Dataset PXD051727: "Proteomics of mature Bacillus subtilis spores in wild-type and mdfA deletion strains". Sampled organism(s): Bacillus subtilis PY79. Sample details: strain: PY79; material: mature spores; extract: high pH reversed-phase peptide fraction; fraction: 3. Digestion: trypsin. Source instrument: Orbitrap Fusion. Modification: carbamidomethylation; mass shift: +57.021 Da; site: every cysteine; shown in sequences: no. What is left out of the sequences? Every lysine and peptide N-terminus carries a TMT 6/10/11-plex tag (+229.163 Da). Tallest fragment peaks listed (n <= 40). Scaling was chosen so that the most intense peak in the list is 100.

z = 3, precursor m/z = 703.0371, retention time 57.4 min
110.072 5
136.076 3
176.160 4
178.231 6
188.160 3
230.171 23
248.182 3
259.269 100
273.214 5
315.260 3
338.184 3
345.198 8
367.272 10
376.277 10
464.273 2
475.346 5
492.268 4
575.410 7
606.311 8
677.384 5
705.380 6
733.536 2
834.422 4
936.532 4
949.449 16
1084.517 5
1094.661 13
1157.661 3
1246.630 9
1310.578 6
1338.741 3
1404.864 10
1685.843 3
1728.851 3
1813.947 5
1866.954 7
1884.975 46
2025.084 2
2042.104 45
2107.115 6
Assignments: y1 = 376.277, y2 = 733.536, y2 2+ = 367.272, b1 = 345.198, b2 = 492.268, b3 = 606.311, b4 = 705.380, b5 = 834.422, b6 = 949.449, y5-CH4SO = 1094.661, y7-CH4SO = 1338.741, b9-CH4SO = 1310.578, a2 = 464.273, a4 = 677.384, precursor = 2107.115, imm. Y = 136.076, intact tag = 230.171
Potential peptides:
1. DFNVEDYM(ox)DKK: confident
Calculated monoisotopic mass: 2106.0912 Da
Intensity explained: 32%
Bonds covered: 8 of 10
Taxon: Bacillus subtilis
Measured neutral mass: 2106.089 Da